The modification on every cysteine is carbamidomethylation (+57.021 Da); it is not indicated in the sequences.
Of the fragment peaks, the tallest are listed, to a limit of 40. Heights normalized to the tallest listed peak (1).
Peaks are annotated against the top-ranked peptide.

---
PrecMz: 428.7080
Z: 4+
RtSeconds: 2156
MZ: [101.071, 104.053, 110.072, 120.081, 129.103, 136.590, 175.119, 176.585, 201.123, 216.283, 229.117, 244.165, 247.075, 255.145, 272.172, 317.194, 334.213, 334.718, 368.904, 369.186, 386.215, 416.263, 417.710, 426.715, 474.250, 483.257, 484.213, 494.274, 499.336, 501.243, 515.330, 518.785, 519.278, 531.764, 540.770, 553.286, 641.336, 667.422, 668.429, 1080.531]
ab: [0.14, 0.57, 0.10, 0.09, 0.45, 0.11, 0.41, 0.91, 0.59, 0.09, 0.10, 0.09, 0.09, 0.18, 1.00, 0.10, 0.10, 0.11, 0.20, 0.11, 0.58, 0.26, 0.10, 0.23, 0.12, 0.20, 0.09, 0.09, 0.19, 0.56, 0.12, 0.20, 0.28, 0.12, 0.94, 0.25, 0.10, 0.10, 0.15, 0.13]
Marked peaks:
175.119	y1+
272.172	y2+
136.590	y2++
386.215	y3+
501.243	y4+
494.274	b4+
426.715	b7++
483.257	b8++
1080.531	b9+
540.770	b9++
255.145	y2-NH3+
369.186	y3-NH3+
484.213	y4-NH3+
417.710	b7-H2O++
474.250	b8-H2O++
531.764	b9-H2O++
201.123	internal LD-CO
229.117	internal LD
247.075	internal DM
101.071	imm Q
104.053	imm M
110.072	imm H
Proposed peptide: VKEHQETLDMDNPR [98%]
Elemental formula: C70H114N22O26S
Calculated monoisotopic mass: 1710.7995 Da
Explained intensity: 64%
Protein: Cytochrome P450 2C55 (Cyp2c55, Q9D816)
Residues: 248-261
Observed mass: 1710.803 Da

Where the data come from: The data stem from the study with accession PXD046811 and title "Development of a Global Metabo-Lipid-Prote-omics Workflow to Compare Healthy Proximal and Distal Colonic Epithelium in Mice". Origin (species): Mus musculus. Sample details: genotype: wild type; health: healthy. For digestion, trypsin was used. Recorded with HCD fragmentation (instrument: Q Exactive HF-X).